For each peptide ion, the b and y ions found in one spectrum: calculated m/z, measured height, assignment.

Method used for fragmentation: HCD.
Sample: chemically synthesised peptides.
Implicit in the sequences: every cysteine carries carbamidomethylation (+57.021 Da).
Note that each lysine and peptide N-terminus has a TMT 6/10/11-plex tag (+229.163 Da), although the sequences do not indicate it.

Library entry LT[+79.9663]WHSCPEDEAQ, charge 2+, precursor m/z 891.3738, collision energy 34
147.076 : 569 "y(1)"; 218.114 : 370 "y(2)"; 343.254 : 430 "b(1)"; 462.183 : 70 "y(4)"; 524.268 : 220 "b(2)"; 547.738 : 360 "b(6) 2+"
596.265 : 80 "b(7) 2+"; 660.786 : 470 "b(8) 2+"; 688.278 : 689 "y(6)"; 710.348 : 90 "b(3)"; 718.299 : 999 "b(9) 2+"; 782.821 : 709 "b(10) 2+"
818.339 : 120 "b(11) 2+"; 847.406 : 320 "b(4)"; 1072.400 : 60 "y(9)"; 1094.469 : 80 "b(6)"

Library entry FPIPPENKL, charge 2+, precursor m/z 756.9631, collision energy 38
377.239 : 609 "b(1)"; 415.253 : 50 "y(5) 2+"; 463.779 : 300 "y(6) 2+"; 474.291 : 180 "b(2)"; 489.360 : 40 "y(2)"; 587.375 : 320 "b(3)"
603.403 : 100 "y(3)"; 691.416 : 20 "b(8) 2+"; 732.445 : 50 "y(4)"; 829.498 : 190 "y(5)"; 910.524 : 20 "b(6)"; 926.551 : 999 "y(6)"
1024.567 : 10 "b(7)"; 1039.635 : 30 "y(7)"; 1136.688 : 200 "y(8)"

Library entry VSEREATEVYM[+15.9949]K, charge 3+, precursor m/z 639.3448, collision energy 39
329.239 : 210 "b(1)"; 343.691 : 37 "y(3) 2+"; 351.211 : 222 "b(4) 2+"; 376.276 : 530 "y(1)"; 393.225 : 37 "y(4) 2+"; 415.732 : 148 "b(5) 2+"
451.251 : 62 "b(6) 2+"; 501.775 : 99 "b(7) 2+"; 523.311 : 148 "y(2)"; 543.789 : 25 "y(7) 2+"; 545.313 : 222 "b(3)"; 566.296 : 999 "b(8) 2+"
615.830 : 456 "b(9) 2+"; 686.374 : 123 "y(3)"; 697.362 : 247 "b(10) 2+"; 770.879 : 37 "b(11) 2+"; 785.443 : 74 "y(4)"; 794.398 : 25 "y(11) 2+"
1002.542 : 25 "b(7)"; 1131.584 : 148 "b(8)"; 1230.653 : 49 "b(9)"; 1393.716 : 25 "b(10)"

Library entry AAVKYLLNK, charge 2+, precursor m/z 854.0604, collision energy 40
301.207 : 699 "b(1)"; 372.244 : 899 "b(2)"; 376.276 : 759 "y(1)"; 414.789 : 90 "b(4) 2+"; 471.313 : 679 "b(3)"; 490.319 : 699 "y(2)"
496.321 : 170 "b(5) 2+"; 552.863 : 110 "b(6) 2+"; 603.403 : 470 "y(3)"; 609.405 : 80 "b(7) 2+"; 618.908 : 130 "y(6) 2+"; 666.426 : 110 "b(8) 2+"
668.442 : 120 "y(7) 2+"; 703.960 : 250 "y(8) 2+"; 716.487 : 450 "y(4)"; 828.571 : 999 "b(4)"; 879.550 : 500 "y(5)"; 991.634 : 899 "b(5)"
1104.718 : 639 "b(6)"; 1217.802 : 330 "b(7)"; 1236.808 : 270 "y(6)"; 1331.845 : 250 "b(8)"

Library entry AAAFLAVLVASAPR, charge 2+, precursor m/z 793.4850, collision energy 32
175.119 : 220 "y(1)"; 272.172 : 280 "y(2)"; 301.207 : 999 "b(1)"; 343.209 : 160 "y(3)"; 372.244 : 909 "b(2)"; 430.241 : 150 "y(4)"
443.282 : 969 "b(3)"; 501.278 : 240 "y(5)"; 590.350 : 879 "b(4)"; 600.346 : 330 "y(6)"; 703.434 : 799 "b(5)"; 713.430 : 410 "y(7)"
774.471 : 739 "b(6)"; 812.499 : 470 "y(8)"; 873.540 : 769 "b(7)"; 883.536 : 919 "y(9)"; 986.624 : 529 "b(8)"; 996.620 : 759 "y(10)"
1085.692 : 400 "b(9)"; 1143.688 : 879 "y(11)"; 1156.729 : 220 "b(10)"; 1214.726 : 769 "y(12)"; 1243.761 : 110 "b(11)"; 1285.763 : 849 "y(13)"

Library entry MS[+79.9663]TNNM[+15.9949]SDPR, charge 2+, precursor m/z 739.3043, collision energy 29
175.119 : 20 "y(1)"; 272.172 : 999 "y(2)"; 361.211 : 20 "b(1)"; 528.209 : 20 "b(2)"; 950.400 : 20 "y(8)"; 1206.437 : 210 "b(8)"

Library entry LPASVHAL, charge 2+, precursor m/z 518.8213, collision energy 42
132.102 : 50 "y(1)"; 203.139 : 30 "y(2)"; 340.198 : 130 "y(3)"; 343.254 : 739 "b(1)"; 417.755 : 60 "b(6) 2+"; 440.307 : 30 "b(2)"
453.274 : 10 "b(7) 2+"; 511.344 : 190 "b(3)"; 598.376 : 999 "b(4)"; 697.445 : 519 "b(5)"